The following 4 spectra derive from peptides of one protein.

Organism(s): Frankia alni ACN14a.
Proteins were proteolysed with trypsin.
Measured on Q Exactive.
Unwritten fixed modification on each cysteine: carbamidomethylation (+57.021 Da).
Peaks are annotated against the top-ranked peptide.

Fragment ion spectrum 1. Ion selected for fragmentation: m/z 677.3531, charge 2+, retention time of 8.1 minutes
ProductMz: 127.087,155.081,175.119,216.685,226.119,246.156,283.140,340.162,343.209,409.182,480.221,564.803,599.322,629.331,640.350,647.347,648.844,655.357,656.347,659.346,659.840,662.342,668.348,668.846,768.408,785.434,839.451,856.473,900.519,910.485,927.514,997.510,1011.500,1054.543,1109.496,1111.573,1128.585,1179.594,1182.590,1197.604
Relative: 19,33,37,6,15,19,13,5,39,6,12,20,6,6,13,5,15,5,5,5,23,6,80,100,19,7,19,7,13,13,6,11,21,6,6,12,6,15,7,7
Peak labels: parent-NH3 2+ (668.846), parent-H2O 2+ (668.348), y3 (343.209), y1 (175.119), b2 (155.081), b13 (1011.500), y13 2+ (564.803), a2 (127.087), y2 (246.156), y8-NH3 (768.408), y9-NH3 (839.451), b15 (1179.594), y15 2+ (648.844), b3 (226.119), b4 (283.140), y10-NH3 (910.485), y6-NH3 (640.350), y13-NH3 (1111.573), b7-H2O (480.221), y11-NH3 (997.510), y14-NH3 (1182.590), y9 (856.473), y8 (785.434), y12-NH3 (1054.543), y13 (1128.585), b6-H2O (409.182), y10 (927.514), b5 (340.162)
Interpretation: GPAGGSAAGASARPAR, 0.99

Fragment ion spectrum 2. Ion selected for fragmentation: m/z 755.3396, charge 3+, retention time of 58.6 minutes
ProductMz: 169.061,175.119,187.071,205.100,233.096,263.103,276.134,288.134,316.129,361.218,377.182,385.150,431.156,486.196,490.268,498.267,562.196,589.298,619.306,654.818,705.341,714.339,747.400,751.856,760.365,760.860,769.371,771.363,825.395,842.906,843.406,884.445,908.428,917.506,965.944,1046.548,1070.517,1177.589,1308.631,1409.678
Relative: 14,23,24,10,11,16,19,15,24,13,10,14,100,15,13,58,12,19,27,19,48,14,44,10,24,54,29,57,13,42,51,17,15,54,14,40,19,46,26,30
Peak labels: b4-H2O (431.156), y13-NH3 2+ (760.860), y8 (917.506), y14 2+ iso1 (843.406), y12 2+ (705.341), y10 (1177.589), y6 (747.400), y14 2+ (842.906), y9 (1046.548), y12 (1409.678), y13 2+ (769.371), y5 (619.306), y11 (1308.631), b2 (187.071), y13-H2O 2+ (760.365), b3-H2O (316.129), y1 (175.119), y11 2+ (654.818), FQ internal (276.134), y10 2+ (589.298), FD internal (263.103), y15 2+ (908.428), b2-H2O (169.061), y16 2+ (965.944), y3 (361.218), b5-H2O (562.196), TM internal (233.096), GF internal (205.100), FQT internal (377.182)
Interpretation: EGFDMFQTMMEGIKEESVR, 0.99

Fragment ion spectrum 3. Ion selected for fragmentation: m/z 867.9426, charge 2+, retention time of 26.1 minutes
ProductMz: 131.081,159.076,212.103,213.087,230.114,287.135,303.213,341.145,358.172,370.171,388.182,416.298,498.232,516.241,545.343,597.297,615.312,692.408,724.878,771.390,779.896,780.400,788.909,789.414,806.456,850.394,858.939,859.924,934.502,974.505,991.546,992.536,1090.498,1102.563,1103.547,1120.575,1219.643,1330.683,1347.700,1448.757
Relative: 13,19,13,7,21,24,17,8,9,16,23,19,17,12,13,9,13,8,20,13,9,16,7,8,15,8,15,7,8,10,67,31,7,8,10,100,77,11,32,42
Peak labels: y9 (1120.575), y10 (1219.643), y12 (1448.757), y11 (1347.700), b3 (287.135), b4 (388.182), QT internal (230.114), y12 2+ (724.878), b2 (159.076), y3 (416.298), b5-H2O (498.232), y2 (303.213), b4-H2O (370.171), y13-NH3 2+ (780.400), y6 (806.456), parent-H2O 2+ (858.939), b6 (615.312), a2 (131.081), QT-H2O internal (212.103), y4 (545.343), b5 (516.241), y11-NH3 (1330.683), y9-NH3 (1103.547), y8-NH3 (974.505), y13-H2O 2+ (779.896), b6-H2O (597.297), QTQ internal (358.172), y13 2+ iso1 (789.414), y9-H2O (1102.563), y5 (692.408), y7 (934.502), y13 2+ (788.909)
Interpretation: SAQTQVEGQNFEIRK, 0.99

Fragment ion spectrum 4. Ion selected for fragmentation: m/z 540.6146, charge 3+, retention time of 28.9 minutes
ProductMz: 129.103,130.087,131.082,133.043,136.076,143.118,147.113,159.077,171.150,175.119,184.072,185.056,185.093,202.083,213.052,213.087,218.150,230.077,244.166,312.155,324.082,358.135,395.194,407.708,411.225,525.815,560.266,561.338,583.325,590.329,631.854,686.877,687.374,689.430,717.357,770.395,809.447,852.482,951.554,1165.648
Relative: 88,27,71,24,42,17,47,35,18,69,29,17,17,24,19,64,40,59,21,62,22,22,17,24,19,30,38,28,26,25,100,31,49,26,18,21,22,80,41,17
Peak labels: y11 2+ (631.854), y1-H2O (129.103), y7 (852.482), PD internal (213.087), PDV internal (312.155), b2 (230.077), y12-NH3 2+ (687.374), y1 (147.113), Y immonium (136.076), y8 (951.554), y2 (218.150), y12-H2O 2+ (686.877), y9 2+ (525.815), y1-NH3 (130.087), y10 2+ (583.325), a2 (202.083), b3 (358.135), b2-NH3 (213.052), PDVV internal (411.225), PD-CO internal (185.093), y10 (1165.648)
Interpretation: NDQPDVVYKTEIAK, 0.99

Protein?
Protein translocase subunit SecA (secA, Q0RR55).

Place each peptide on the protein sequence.
NDQPDVVYKTEIAK (401-414), SAQTQVEGQNFEIRK (624-638), EGFDMFQTMMEGIKEESVR (804-822), GPAGGSAAGASARPAR (945-960).

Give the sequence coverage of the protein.
6%, that is 64 of 987 residues.